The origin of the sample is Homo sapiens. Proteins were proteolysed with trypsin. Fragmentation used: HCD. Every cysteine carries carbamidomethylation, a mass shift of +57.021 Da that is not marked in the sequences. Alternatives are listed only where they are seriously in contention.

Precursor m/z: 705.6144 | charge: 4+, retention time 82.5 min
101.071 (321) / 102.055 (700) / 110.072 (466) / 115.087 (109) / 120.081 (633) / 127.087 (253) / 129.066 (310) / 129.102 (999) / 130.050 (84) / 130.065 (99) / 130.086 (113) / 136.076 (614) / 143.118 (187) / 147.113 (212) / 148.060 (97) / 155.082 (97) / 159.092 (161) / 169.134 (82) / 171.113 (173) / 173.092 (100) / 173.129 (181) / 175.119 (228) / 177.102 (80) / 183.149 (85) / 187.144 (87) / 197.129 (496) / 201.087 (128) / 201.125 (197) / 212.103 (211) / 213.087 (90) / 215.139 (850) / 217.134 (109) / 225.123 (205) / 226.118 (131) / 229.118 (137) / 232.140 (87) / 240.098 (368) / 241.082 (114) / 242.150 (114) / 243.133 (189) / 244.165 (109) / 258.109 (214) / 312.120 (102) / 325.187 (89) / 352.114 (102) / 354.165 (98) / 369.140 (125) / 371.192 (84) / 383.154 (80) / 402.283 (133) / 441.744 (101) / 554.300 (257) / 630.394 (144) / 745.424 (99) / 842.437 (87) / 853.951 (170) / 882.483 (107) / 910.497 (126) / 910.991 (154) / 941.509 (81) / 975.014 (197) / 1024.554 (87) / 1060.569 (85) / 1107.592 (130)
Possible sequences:
- EIEQEAAVELSQLRDPQHDLDRVK with an M+1 precursor	good, 90%
Modifications: none; Share of listed intensity explained: 47%; Backbone bonds with an ion: 11 of 23; Source protein: Cytochrome b-c1 complex subunit Rieske, mitochondrial (UQCRFS1, P47985); Protein positions: 183-206; Protein's organism: Homo sapiens; Neutral mass: 2818.428 Da (M+1 peak)
Fragment ions: y1 = 147.11; y3 = 402.28; y5 = 630.39; y6 = 745.42; y7 = 882.48; y7++ = 441.74; y9 = 1107.59; y9++ = 554.30; y14++ = 853.95; y15++ = 910.50; y16++ = 975.01; y17++ = 1024.55; b2 = 243.13; y1-H2O = 129.10; y1-NH3 = 130.09; b2-H2O = 225.12; b3-H2O = 354.17; a1 = 102.06; a2 = 215.14; int AAV = 242.15; int IEQ = 371.19; imm. Q = 101.07; imm. H = 110.07; y15++ M+1 = 910.99